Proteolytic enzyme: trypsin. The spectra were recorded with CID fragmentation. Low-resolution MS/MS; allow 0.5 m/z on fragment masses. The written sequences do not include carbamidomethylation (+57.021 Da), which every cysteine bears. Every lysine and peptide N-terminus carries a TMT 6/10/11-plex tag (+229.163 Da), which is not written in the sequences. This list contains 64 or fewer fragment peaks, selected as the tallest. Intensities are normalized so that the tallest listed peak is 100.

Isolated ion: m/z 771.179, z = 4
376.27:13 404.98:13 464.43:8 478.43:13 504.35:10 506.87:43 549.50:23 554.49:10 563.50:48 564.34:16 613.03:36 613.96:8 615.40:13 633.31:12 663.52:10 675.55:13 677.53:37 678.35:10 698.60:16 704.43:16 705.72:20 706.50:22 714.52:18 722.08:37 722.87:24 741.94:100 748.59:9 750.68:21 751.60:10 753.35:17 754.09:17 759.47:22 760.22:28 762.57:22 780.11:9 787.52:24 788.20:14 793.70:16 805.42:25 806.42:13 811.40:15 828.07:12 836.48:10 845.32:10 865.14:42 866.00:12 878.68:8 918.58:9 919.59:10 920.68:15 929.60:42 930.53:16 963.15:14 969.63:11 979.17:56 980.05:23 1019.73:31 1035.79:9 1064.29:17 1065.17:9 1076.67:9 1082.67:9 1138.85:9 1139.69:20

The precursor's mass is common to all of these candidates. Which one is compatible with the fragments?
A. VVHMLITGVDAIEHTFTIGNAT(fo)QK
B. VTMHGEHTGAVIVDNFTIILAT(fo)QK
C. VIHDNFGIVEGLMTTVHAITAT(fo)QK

Which one? C, VIHDNFGIVEGLMTTVHAITAT(fo)QK.

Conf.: probable
Peak assignments:
mz,ion
376.27,y1
404.98,b5^2
478.43,b6^2
504.35,y2
506.87,b7^2
563.50,b8^2
613.03,b9^2
615.40,y3-H2O
633.31,y3
677.53,b10^2
704.43,y4
722.08,b18^3
762.57,b12^2
780.11,y12^2
805.42,y5
806.42,y5+i
836.48,y13^2
865.14,y14^2
878.68,b14^2
918.58,y6
929.60,y15^2
979.17,y16^2
1035.79,y17^2
1064.29,y18^2
1082.67,b18^2